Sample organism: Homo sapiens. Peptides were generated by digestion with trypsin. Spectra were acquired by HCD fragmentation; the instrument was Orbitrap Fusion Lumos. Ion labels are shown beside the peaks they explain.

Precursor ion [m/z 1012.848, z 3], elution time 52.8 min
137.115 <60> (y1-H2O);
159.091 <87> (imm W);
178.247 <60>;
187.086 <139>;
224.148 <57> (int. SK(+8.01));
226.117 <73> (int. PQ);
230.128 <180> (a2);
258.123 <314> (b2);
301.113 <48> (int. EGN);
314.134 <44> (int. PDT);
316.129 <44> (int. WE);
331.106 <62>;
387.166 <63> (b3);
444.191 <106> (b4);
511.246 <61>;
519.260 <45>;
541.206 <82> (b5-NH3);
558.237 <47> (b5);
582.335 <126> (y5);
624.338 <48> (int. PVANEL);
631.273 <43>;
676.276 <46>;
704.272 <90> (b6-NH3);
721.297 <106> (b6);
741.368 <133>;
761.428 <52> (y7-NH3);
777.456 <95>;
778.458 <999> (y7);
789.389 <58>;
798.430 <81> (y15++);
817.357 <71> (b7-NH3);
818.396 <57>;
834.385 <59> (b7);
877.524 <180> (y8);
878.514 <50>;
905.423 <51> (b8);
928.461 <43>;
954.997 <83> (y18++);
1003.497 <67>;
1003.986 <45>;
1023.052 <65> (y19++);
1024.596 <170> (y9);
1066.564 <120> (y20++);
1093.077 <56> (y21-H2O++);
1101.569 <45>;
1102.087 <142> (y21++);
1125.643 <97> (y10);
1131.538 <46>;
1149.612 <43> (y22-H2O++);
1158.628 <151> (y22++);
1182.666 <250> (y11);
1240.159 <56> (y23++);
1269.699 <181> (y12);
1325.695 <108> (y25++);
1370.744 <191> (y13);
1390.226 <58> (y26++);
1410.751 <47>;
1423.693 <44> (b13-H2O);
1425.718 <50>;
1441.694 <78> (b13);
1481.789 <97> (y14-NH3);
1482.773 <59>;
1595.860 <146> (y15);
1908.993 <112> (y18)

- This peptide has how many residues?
  28 residues in total.

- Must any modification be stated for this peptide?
  Yes: a heavy SILAC label on K10 and a heavy SILAC label on K28.

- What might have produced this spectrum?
  AWEGNYLASK(+8.01)PDTPQTSGTFVPVANELK(+8.01), probability 99%

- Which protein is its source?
  Unconventional myosin-Id (MYO1D, O94832), residues 822 to 849.

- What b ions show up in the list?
  b2, b3, b4, b5, b6, b7, b8 and b13.